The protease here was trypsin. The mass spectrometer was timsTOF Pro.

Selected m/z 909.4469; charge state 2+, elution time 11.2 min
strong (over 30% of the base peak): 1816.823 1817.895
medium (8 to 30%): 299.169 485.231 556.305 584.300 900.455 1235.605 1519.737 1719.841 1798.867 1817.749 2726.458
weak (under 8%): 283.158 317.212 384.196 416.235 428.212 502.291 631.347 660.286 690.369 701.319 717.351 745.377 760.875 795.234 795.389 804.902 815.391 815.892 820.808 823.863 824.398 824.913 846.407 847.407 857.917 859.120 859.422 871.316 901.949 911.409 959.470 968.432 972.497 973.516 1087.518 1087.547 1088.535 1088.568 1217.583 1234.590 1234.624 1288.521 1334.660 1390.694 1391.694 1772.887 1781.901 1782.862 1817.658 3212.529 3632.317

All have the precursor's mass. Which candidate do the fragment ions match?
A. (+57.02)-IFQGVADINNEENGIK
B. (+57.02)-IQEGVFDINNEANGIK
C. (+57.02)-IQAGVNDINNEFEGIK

B. b and y ions matched: 2 for A, 17 for B and 5 for C.

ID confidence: high
Ions assigned: 299.17 (b2); 317.21 (y3); 428.21 (b3); 485.23 (b4); 502.29 (y5); 556.31 (a5); 584.30 (b5); 631.35 (y6); 745.38 (y7); 815.39 (y15-H2O++); 815.89 (y15-NH3++); 824.40 (y15++); 846.41 (b7); 859.42 (y8); 900.46 (parent-H2O++); 959.47 (b8); 972.50 (y9); 1087.55 (y10); 1217.58 (y11-NH3); 1234.59 (y11); 1390.69 (y13); 1391.69 (y13 M+1); 1519.74 (y14); 1817.90 (parent)